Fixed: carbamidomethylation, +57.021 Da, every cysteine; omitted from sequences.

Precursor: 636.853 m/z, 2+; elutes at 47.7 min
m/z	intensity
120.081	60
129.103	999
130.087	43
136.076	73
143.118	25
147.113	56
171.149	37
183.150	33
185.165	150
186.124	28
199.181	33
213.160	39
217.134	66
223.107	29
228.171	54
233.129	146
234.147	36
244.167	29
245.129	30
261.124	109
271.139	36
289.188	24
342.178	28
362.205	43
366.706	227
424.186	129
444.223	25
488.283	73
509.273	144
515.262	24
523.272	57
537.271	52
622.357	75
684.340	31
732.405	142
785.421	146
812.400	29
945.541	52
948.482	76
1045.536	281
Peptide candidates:
1. VKPYYIFQSK - high
Modified residues: none; Elemental formula: C63H93N13O15; Explained intensity: 65%; Bond coverage: 8 of 9; Residues whose order the peaks leave open: V1-K2
Annotated peaks:
m/z 120.081: Imm-F
m/z 129.103: y1-H2O
m/z 130.087: y1-NH3
m/z 136.076: Imm-Y
m/z 147.113: y1
m/z 228.171: b2
m/z 234.147: y2
m/z 362.205: y3
m/z 424.186: int. PYY
m/z 488.283: b4
m/z 509.273: y4
m/z 523.272: y8++
m/z 537.271: int. PYYI
m/z 622.357: y5
m/z 684.340: int. PYYIF
m/z 785.421: y6
m/z 812.400: int. PYYIFQ
m/z 948.482: y7
m/z 1045.536: y8

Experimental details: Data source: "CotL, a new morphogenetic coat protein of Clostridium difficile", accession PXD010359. Sample from Clostridioides difficile 630. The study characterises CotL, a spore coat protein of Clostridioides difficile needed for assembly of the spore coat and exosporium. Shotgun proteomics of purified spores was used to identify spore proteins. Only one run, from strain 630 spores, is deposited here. Digestion was done with trypsin. MS2 spectra: HCD, acquired on Q Exactive HF.